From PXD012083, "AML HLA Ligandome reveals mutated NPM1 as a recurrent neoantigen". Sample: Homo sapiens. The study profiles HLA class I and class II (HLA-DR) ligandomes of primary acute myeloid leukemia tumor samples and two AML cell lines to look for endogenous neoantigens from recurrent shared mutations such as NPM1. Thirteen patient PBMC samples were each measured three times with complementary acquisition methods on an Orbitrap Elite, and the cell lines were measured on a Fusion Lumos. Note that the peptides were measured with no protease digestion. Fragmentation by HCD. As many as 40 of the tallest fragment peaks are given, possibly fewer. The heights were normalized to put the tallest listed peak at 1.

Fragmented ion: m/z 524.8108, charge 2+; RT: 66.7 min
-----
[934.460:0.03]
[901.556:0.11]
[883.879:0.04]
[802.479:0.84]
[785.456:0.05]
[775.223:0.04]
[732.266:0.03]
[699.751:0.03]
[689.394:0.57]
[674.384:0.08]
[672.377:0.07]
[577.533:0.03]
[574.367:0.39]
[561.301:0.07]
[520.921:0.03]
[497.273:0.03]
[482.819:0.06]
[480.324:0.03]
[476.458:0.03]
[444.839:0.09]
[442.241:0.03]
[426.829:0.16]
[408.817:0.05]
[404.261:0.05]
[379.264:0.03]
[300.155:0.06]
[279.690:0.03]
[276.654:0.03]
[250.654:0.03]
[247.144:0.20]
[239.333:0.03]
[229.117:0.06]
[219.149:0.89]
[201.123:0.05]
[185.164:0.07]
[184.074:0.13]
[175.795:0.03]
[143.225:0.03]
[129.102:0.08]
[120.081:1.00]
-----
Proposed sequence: FVIDAVRTK, 0.99
Elemental formula: C48H81N13O13
Calculated mass: 1047.6077 Da
Error: -0.6 ppm
Backbone bonds with an ion: 4 of 8
Protein: Eukaryotic translation initiation factor 3 subunit M (EIF3M, Q7L2H7)
Residues: 311-319
Protein's organism: Homo sapiens
Measured neutral mass: 1047.607 Da
Ion assignments: 120.081 F immonium | 129.102 y_1-H2O | 201.123 internal-ID-CO | 219.149 a_2 | 229.117 internal-ID | 247.144 b_2 | 300.155 internal-IDA | 404.261 y_3 | 442.241 internal-DAVR | 574.367 y_5 | 689.394 y_6 | 785.456 y_7-NH3 | 802.479 y_7